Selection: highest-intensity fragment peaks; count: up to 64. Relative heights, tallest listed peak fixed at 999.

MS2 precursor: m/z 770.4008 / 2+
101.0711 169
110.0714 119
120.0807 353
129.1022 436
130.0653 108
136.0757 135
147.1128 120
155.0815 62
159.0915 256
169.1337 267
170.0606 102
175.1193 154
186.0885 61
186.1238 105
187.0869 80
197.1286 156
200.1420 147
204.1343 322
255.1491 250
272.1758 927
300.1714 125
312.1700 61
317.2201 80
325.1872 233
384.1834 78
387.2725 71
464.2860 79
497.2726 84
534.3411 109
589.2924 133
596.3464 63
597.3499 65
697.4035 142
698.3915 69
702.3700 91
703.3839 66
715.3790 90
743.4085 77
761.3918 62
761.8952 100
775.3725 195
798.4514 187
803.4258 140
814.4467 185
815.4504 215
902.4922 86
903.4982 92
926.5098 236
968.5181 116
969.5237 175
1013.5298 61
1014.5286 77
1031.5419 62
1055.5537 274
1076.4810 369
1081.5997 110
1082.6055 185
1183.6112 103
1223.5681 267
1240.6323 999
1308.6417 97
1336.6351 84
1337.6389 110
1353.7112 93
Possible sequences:
1. WIGQEQTYFLVR	99%
Monoisotopic mass: 1538.7882 Da
Explained intensity: 42%
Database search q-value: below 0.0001
Source protein: Nudix hydrolase domain-containing protein (Amuc_0467, B2UNT5)
Location: 92-103
Residues the ladder does not order: L10-V11
What each peak is: [(1240.6323, "y10"), (272.1758, "a2"), (120.0807, "imm(F)"), (1055.5537, "y8"), (159.0915, "imm(W)"), (926.5098, "y7"), (798.4514, "y6"), (101.0711, "imm(Q)"), (175.1193, "y1"), (697.4035, "y5"), (136.0757, "imm(Y)"), (300.1714, "b2"), (534.3411, "y4"), (1183.6112, "y9"), (761.8952, "precursor-NH3^2"), (1353.7112, "y11"), (387.2725, "y3"), (761.3918, "precursor-H2O^2"), (186.0885, "int(GQ)")]
Another precursor seems to contribute: VPASQIFAPGLPVQVTIKDQQA [z=3] - b2 197.1286, y5 589.2924, b7 743.4085, y7 803.4258, b8 814.4467, y8 902.4922, b10 968.5181, b11 1081.5997

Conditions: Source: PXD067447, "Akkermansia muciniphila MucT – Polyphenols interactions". The sample originates from Akkermansia muciniphila ATCC BAA-835. The sample: strain: MucT (ATCC BAA-835); material: cells; medium: basal medium; treatment: vehicle control; time: 21 h. Proteolysis was carried out with trypsin. The fragmentation method was HCD, and the measurements were made on Orbitrap Exploris 480.